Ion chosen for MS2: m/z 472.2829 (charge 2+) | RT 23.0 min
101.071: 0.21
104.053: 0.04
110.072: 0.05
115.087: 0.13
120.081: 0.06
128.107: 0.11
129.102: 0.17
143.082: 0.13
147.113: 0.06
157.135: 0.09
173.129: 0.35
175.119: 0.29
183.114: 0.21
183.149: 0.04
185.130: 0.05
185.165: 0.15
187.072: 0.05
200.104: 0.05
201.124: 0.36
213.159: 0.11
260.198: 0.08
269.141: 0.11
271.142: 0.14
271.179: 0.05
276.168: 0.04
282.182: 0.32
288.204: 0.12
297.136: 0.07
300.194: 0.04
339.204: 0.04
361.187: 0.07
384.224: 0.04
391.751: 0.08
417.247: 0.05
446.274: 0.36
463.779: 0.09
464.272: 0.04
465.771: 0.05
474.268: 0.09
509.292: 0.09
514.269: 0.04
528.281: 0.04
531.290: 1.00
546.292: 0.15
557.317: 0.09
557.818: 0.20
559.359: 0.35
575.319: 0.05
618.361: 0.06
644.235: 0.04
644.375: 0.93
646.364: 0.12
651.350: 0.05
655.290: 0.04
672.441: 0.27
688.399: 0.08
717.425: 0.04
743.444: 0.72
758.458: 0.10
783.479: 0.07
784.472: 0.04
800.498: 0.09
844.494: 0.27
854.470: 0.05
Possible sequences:
#1 VTVIGLGER (very high, 99%)
Elemental formula: C41H74N12O13
Calculated mass: 942.5498 Da
Matched intensity: 52%
Cleavages seen: 7 of 8
Cleavage: one end was not made by the enzyme
Order taken from the database: G7-E8
Interpreted peaks: a2 at 173.13 | y1 at 175.12 | b2-18 at 183.11 | internal VI-28 at 185.17 | internal GE at 187.07 | b2 at 201.12 | internal VI at 213.16 | b3-18 at 282.18 | b3 at 300.19 | y3 at 361.19 | y4 at 474.27 | y5-17 at 514.27 | y5 at 531.29 | y6 at 644.38 | y7 at 743.44 | y8 at 844.49

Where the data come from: The biological source of the sample is Desulfofundulus sp. TPOSR. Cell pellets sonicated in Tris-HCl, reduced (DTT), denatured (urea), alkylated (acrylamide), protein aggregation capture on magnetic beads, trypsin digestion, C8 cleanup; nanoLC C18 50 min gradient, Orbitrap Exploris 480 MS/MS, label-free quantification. Cleaved with trypsin. Fragmentation was carried out by HCD, with Orbitrap Exploris 480 as the instrument.